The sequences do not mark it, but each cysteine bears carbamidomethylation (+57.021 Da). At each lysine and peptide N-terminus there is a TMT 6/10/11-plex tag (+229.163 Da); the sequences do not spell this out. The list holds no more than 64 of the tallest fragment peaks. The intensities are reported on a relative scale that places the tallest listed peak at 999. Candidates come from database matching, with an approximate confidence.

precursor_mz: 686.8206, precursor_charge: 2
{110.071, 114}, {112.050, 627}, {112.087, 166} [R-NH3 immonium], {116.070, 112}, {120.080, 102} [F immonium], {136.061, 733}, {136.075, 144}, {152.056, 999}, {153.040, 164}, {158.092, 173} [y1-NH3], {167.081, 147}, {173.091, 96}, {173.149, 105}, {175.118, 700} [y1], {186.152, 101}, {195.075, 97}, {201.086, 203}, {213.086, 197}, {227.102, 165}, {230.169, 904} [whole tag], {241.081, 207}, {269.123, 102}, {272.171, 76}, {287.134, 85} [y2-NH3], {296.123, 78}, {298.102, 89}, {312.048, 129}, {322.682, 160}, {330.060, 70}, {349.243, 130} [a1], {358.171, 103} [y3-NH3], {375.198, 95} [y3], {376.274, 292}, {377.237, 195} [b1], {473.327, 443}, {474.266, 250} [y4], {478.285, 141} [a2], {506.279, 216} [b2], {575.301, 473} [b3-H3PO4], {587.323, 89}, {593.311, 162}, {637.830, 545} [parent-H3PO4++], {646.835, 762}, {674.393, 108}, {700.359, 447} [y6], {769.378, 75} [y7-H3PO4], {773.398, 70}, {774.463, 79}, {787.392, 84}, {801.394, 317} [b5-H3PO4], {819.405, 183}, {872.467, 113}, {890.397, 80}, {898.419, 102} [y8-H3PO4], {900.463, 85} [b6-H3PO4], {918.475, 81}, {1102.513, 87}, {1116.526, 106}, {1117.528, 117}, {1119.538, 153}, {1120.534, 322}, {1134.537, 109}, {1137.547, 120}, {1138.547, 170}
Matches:
  FES[Phospho]PEVAER [0.99]
PTMs: phosphorylation on S3
Formula: C54[13C]4H91N13[15N]O22P
Calculated monoisotopic mass: 1371.6275 Da
Precursor mass error: -0.6 ppm
Explained intensity: 38%
Neutral mass: 1371.627 Da
Order not shown by the fragments: P4-E5, A7-E8

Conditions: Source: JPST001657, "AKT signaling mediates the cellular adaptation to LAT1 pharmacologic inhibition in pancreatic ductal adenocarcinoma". The sample originates from Homo sapiens. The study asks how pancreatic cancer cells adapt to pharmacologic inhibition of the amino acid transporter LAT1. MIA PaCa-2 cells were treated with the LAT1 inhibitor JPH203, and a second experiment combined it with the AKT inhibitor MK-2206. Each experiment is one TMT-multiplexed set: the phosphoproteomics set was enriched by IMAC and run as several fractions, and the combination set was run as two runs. The enzyme used for digestion was trypsin. Spectra from Q Exactive.